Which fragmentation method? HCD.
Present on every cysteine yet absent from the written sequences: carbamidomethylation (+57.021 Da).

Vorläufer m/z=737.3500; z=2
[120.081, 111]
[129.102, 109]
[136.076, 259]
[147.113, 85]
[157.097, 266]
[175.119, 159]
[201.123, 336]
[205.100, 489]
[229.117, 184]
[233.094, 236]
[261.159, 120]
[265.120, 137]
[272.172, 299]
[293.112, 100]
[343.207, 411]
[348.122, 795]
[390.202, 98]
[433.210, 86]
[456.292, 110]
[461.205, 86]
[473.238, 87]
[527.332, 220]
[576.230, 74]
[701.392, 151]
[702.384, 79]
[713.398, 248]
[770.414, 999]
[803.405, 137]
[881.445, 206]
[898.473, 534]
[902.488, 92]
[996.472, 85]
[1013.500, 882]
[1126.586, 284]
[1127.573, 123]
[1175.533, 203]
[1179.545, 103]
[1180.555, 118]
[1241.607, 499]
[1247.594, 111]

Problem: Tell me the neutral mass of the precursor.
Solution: The m/z less the proton mass (1.00728), all multiplied by 2, is 1472.685 Da.

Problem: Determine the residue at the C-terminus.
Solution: It is arginine (R).

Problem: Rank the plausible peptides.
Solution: TMDLDQGGEALAPR (confidence 99%)

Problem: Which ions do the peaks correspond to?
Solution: y1 (175.119), internal DL-28 (201.123), a2 (205.100), internal DL (229.117), b2 (233.094), y2 (272.172), y3 (343.207), b3 (348.122), a4 (433.210), y4 (456.292), b4 (461.205), y5 (527.332), b5 (576.230), y7 (713.398), y8 (770.414), y9-17 (881.445), y9 (898.473), y10-17 (996.472), y10 (1013.500), y11 (1126.586), y12 (1241.607)